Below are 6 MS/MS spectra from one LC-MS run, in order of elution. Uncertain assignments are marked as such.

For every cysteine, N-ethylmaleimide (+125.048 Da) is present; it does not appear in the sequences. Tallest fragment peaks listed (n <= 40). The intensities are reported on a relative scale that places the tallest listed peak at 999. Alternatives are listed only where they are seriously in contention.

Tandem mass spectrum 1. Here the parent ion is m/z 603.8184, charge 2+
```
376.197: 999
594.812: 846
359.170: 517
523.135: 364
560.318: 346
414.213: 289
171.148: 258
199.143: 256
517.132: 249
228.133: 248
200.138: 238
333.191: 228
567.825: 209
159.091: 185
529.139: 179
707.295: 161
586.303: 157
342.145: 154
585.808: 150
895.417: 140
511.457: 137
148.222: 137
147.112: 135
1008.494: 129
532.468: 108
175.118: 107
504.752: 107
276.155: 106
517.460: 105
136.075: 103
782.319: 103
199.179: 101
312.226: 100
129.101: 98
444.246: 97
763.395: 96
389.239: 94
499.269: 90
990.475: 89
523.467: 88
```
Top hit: VVILGEQPAEK plus an aluminium ion in place of three protons (+23.958 Da), site not determined
Confidence in the match: 90%
Fragment assignments:
| m/z | ion |
|---|---|
| 129.101 | y1-H2O |
| 147.112 | y1 |
| 171.148 | a2 |
| 199.143 | b2 |
| 276.155 | y2 |
| 312.226 | b3 |
| 444.246 | y4 |
| 504.752 | y9++ |
| 594.812 | parent-H2O++ |
| 707.295 | y6-H2O |
| 763.395 | b7 |
| 782.319 | y7 |
| 895.417 | y8 |
| 990.475 | y9-H2O |
| 1008.494 | y9 |

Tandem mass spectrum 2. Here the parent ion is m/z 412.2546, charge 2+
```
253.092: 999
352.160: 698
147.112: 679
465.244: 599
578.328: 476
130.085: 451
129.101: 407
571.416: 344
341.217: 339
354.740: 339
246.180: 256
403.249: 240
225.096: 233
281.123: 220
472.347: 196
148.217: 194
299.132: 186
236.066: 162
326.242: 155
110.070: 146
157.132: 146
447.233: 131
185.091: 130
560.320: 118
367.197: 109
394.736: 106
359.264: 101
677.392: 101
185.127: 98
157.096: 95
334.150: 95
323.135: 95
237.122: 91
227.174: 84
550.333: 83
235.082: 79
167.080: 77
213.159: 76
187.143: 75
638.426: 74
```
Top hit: DHVILVK
Confidence in the match: 99%
Theoretical neutral mass: 822.4963 Da | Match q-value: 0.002
Fragment assignments:
| m/z | ion |
|---|---|
| 110.070 | imm H |
| 129.101 | y1-H2O |
| 130.085 | y1-NH3 |
| 147.112 | y1 |
| 213.159 | internal-VI |
| 225.096 | a2 |
| 227.174 | internal-IL |
| 235.082 | b2-H2O |
| 246.180 | y2 |
| 253.092 | b2 |
| 326.242 | internal-VIL |
| 334.150 | b3-H2O |
| 352.160 | b3 |
| 354.740 | y6++ |
| 359.264 | y3 |
| 403.249 | parent-H2O++ |
| 447.233 | b4-H2O |
| 465.244 | b4 |
| 472.347 | y4 |
| 550.333 | a5 |
| 560.320 | b5-H2O |
| 571.416 | y5 |
| 578.328 | b5 |
| 677.392 | b6 |

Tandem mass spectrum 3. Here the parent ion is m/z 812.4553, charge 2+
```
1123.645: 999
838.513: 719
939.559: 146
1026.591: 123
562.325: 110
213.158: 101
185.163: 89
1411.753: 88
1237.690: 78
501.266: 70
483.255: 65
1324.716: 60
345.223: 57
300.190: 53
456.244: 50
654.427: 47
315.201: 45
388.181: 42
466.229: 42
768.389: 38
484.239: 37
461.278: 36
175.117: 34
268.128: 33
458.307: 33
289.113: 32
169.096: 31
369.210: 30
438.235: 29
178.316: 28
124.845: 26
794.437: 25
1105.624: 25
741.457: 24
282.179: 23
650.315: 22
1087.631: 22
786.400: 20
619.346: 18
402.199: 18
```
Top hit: VLSSNPSTPSPVIGIR
Confidence in the match: 99%
Theoretical neutral mass: 1622.8992 Da | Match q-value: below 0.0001
Fragment assignments:
| m/z | ion |
|---|---|
| 175.117 | y1 |
| 185.163 | a2 |
| 213.158 | b2 |
| 282.179 | b3-H2O |
| 289.113 | internal-SSN |
| 300.190 | b3 |
| 345.223 | y3 |
| 369.210 | b4-H2O |
| 402.199 | internal-LSSN |
| 458.307 | y4 |
| 461.278 | y9-H2O++ |
| 483.255 | b5-H2O |
| 484.239 | b5-NH3 |
| 501.266 | b5 |
| 562.325 | y11++ |
| 619.346 | y12++ |
| 654.427 | y6 |
| 741.457 | y7 |
| 768.389 | b8-H2O |
| 786.400 | b8 |
| 838.513 | y8 |
| 939.559 | y9 |
| 1026.591 | y10 |
| 1105.624 | y11-H2O |
| 1123.645 | y11 |
| 1237.690 | y12 |
| 1324.716 | y13 |
| 1411.753 | y14 |

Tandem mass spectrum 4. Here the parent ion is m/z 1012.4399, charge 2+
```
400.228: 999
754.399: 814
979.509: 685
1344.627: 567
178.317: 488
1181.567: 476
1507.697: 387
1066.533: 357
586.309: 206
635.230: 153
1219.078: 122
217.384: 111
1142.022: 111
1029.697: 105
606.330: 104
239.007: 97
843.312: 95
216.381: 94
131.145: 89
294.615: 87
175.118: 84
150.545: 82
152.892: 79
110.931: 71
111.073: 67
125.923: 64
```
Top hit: N[Deamidated]GTNEYYDSPQPAWPGAR
Confidence in the match: 70%
Competing matches: NGTN[Deamidated]EYYDSPQPAWPGAR [15%]
Fragment assignments for the first candidate:
| m/z | ion |
|---|---|
| 175.118 | y1 |
| 400.228 | y4 |
| 586.309 | y5 |
| 754.399 | y7 |
| 843.312 | b7 |
| 979.509 | y9 |
| 1066.533 | y10 |
| 1181.567 | y11 |
| 1344.627 | y12 |
| 1507.697 | y13 |

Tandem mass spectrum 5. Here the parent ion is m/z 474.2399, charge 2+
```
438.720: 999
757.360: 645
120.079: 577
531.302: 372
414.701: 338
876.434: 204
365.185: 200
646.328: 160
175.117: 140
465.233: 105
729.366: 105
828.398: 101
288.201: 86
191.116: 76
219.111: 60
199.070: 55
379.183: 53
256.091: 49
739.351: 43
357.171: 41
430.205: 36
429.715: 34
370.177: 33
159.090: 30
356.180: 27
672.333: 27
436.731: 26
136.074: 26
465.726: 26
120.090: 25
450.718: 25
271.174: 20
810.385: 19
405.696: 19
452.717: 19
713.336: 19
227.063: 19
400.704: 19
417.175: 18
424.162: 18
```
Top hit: AFT[Dehydrated]DGWLR
Confidence in the match: 90%
Theoretical neutral mass: 946.4661 Da | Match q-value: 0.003
Fragment assignments:
| m/z | ion |
|---|---|
| 120.079 | imm F |
| 159.090 | imm W |
| 175.117 | y1 |
| 191.116 | a2 |
| 199.070 | internal-T[Dehydrated]D |
| 219.111 | b2 |
| 256.091 | internal-T[Dehydrated]DG |
| 271.174 | y2-NH3 |
| 288.201 | y2 |
| 356.180 | y6-H2O++ |
| 365.185 | y6++ |
| 417.175 | b4 |
| 429.715 | y7-H2O++ |
| 430.205 | y7-NH3++ |
| 438.720 | y7++ |
| 465.233 | parent-H2O++ |
| 465.726 | parent-NH3++ |
| 531.302 | y4 |
| 646.328 | y5 |
| 729.366 | y6 |
| 876.434 | y7 |

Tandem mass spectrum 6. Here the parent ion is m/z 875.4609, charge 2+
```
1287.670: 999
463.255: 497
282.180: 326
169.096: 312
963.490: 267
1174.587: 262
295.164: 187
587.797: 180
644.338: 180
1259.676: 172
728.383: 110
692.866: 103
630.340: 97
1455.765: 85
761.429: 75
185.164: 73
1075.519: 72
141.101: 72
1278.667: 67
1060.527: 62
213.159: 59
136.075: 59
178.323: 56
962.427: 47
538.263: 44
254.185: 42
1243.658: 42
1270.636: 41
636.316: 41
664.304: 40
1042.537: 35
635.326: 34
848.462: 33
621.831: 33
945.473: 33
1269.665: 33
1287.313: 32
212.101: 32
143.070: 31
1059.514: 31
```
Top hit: LVSNPLHSDPNLPALY
Confidence in the match: 99%
Theoretical neutral mass: 1748.9097 Da | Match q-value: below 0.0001
Fragment assignments:
| m/z | ion |
|---|---|
| 136.075 | imm Y |
| 141.101 | internal-PA-CO |
| 169.096 | internal-PA |
| 185.164 | a2 |
| 212.101 | internal-NP |
| 213.159 | b2 |
| 282.180 | b3-H2O |
| 295.164 | y2 |
| 463.255 | y4 |
| 587.797 | b11++ |
| 644.338 | b12++ |
| 692.866 | b13++ |
| 728.383 | b14++ |
| 761.429 | b7 |
| 848.462 | b8 |
| 945.473 | b9-H2O |
| 963.490 | b9 |
| 1042.537 | b10-H2O |
| 1174.587 | b11 |
| 1259.676 | a12 |
| 1269.665 | b12-H2O |
| 1270.636 | b12-NH3 |
| 1287.670 | b12 |
| 1455.765 | b14 |

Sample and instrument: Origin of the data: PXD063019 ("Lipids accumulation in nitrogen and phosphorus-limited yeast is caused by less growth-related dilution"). Species listed for the study: Yarrowia lipolytica and Rhodotorula toruloides. Experimental condition: strain: IFO0880; material: cells; method: label-free data-dependent acquisition, Orbitrap Fusion Lumos. The enzyme used for digestion was trypsin. Fragmentation used: HCD.